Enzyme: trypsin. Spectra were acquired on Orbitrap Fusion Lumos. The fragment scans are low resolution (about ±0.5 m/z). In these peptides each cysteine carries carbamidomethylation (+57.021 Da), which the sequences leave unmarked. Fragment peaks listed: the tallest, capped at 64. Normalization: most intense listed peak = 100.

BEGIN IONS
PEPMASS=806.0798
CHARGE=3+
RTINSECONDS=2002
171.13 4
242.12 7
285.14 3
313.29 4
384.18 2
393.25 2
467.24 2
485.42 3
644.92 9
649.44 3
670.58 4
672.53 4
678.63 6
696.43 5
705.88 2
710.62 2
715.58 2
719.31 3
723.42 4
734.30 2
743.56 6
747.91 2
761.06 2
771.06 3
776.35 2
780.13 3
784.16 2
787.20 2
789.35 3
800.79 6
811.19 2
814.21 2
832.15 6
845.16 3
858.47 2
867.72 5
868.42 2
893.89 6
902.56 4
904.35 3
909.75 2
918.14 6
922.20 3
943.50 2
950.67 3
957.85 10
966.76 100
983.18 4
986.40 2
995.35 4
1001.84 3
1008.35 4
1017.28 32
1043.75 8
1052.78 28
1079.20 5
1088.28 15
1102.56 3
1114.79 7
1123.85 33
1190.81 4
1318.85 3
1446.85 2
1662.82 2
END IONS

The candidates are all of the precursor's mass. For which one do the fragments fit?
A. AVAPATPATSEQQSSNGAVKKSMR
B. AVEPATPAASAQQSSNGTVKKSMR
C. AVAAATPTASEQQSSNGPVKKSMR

Choice C, AVAAATPTASEQQSSNGPVKKSMR. b and y ions matched: 9 for A, 6 for B and 22 for C.

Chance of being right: 99%
Matched peaks: 966.76 (y18++) | 1123.85 (y22++) | 1017.28 (y19++) | 1052.78 (y20++) | 1088.28 (y21++) | 957.85 (y18-H2O++) | 644.92 (y18+++) | 1043.75 (y20-H2O++) | 242.12 (b3+) | 918.14 (y17++) | 832.15 (y15++) | 867.72 (y16++) | 1190.81 (y11+) | 313.29 (b4+) | 902.56 (y8+) | 171.13 (b2+) | 1318.85 (y12+) | 485.42 (b6+) | 649.44 (y5+) | 1446.85 (y13+) | 384.18 (b5+) | 1662.82 (y15+) | 393.25 (y3+)